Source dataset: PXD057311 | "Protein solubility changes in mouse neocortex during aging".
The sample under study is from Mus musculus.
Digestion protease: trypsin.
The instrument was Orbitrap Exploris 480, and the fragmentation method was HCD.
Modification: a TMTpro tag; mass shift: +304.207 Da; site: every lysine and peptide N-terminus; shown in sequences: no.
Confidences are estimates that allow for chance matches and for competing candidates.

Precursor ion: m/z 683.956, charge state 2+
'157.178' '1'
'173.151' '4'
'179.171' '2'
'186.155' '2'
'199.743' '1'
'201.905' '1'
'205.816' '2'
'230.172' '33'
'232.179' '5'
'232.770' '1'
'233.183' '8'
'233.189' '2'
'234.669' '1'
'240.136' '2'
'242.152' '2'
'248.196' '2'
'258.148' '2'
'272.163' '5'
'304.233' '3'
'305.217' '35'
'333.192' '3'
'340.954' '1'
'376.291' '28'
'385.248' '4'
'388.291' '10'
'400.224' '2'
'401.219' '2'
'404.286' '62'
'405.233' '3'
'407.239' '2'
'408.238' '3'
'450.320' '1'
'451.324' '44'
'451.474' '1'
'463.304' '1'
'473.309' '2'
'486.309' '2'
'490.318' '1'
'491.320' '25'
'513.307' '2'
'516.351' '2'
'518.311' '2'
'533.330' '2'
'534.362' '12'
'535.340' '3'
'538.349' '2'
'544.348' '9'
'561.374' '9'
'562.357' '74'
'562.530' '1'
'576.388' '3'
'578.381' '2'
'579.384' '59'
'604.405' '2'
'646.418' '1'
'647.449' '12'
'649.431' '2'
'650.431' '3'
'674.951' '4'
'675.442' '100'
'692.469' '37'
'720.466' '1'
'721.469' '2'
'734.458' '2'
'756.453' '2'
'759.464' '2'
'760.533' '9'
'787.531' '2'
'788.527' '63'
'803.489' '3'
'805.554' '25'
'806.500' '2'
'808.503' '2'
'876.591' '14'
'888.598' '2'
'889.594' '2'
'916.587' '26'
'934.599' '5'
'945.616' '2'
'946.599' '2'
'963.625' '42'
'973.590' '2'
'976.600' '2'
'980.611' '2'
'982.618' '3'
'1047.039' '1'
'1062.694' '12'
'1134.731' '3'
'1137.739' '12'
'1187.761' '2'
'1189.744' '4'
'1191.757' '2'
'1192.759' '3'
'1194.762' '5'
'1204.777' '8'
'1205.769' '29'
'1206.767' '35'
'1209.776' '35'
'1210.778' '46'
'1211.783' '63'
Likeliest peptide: VSALIQK
Certainty: very strong, 99%
Formula: C50[13C]14H113N11[15N]4O16; Theoretical neutral mass: 1365.8841 Da; Bond coverage: 6 of 6; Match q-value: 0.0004; Protein's organism: Mus musculus; Neutral mass: 1365.897 Da; Order taken from the database: none
Fragment annotation: 451.324 is y1, 579.384 is y2, 692.469 is y3, 805.554 is y4, 876.591 is y5, 963.625 is y6, 404.286 is b1, 491.320 is b2, 562.357 is b3, 675.442 is b4, 788.527 is b5, 916.587 is b6, 561.374 is y2-H2O, 945.616 is y6-H2O, 946.599 is y6-NH3, 473.309 is b2-H2O, 544.348 is b3-H2O, 376.291 is a1, 534.362 is a3, 647.449 is a4, 760.533 is a5, 888.598 is a6, 674.951 is parent-H2O++, 242.152 is int(IQ), 272.163 is int(SAL), 385.248 is int(SALI), 305.217 is intact tag